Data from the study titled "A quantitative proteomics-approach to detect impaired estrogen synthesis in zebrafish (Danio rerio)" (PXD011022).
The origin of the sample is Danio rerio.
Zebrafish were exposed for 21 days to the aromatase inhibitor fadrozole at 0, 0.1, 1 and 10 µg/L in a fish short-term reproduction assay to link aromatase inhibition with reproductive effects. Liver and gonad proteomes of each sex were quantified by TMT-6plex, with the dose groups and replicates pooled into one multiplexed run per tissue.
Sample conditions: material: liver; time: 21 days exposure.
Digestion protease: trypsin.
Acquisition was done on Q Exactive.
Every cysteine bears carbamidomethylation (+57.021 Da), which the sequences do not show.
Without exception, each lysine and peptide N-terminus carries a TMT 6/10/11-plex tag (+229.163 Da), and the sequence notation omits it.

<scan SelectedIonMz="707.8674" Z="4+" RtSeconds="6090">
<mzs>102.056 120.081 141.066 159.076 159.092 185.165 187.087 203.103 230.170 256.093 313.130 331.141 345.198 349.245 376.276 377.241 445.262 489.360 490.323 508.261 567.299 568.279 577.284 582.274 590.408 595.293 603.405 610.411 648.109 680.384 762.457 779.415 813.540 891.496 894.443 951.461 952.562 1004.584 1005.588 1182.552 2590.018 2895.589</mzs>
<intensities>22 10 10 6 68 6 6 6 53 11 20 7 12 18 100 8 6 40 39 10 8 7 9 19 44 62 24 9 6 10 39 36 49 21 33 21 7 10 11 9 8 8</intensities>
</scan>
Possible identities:
* DYSLADGTELTGSWVIEGDTLK	99%
Mods: only the fixed ones
Monoisotopic mass: 2827.4533 Da
Share of listed intensity explained: 71%
Protein's organism: Danio rerio
Neutral mass: 2827.440 Da
Residues the ladder does not order: L4-A5, T8-V15, G18-D19
Assigned peaks: {"y1": 376.276, "y2": 489.360, "y3": 590.408, "y5": 762.457, "y6": 891.496, "y7": 1004.584, "b1": 345.198, "b2": 508.261, "b3": 595.293, "b5": 779.415, "b6": 894.443, "b7": 951.461, "b3-18": 577.284, "a3": 567.299, "GT-18 internal": 141.066, "GT internal": 159.076, "GSW-18 internal": 313.130, "GSW internal": 331.141, "immonium E": 102.056, "immonium W": 159.092, "whole tag": 230.170, "y7 M+1": 1005.588}